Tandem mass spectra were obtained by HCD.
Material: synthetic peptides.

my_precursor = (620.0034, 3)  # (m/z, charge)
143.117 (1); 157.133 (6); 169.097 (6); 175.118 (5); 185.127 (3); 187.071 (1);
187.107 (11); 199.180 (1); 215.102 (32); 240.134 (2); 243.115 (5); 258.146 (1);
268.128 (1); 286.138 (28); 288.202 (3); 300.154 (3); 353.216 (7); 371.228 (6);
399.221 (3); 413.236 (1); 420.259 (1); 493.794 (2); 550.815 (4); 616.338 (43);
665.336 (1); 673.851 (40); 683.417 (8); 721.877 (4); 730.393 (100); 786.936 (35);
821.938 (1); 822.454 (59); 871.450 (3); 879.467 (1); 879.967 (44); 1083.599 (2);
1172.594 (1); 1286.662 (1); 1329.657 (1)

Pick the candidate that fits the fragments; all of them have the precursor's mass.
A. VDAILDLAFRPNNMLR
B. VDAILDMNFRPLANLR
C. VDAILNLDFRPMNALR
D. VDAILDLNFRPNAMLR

Answer: B

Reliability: near certain
Peak annotations: 157.133 int. AI-CO, 175.118 y1, 185.127 int. AI, 187.071 int. DA, 187.107 a2, 215.102 b2, 258.146 a3, 268.128 b3-H2O, 286.138 b3, 288.202 y2, 300.154 int. DAI, 371.228 a4, 399.221 b4, 413.236 int. DAIL, 420.259 y7²⁺, 493.794 y8²⁺, 550.815 y9²⁺, 616.338 y10²⁺, 665.336 y11-NH3²⁺, 673.851 y11²⁺, 683.417 y6, 721.877 y12-NH3²⁺, 730.393 y12²⁺, 786.936 y13²⁺, 822.454 y14²⁺, 871.450 y15-NH3²⁺, 879.967 y15²⁺, 1083.599 y9-NH3, 1329.657 y11-NH3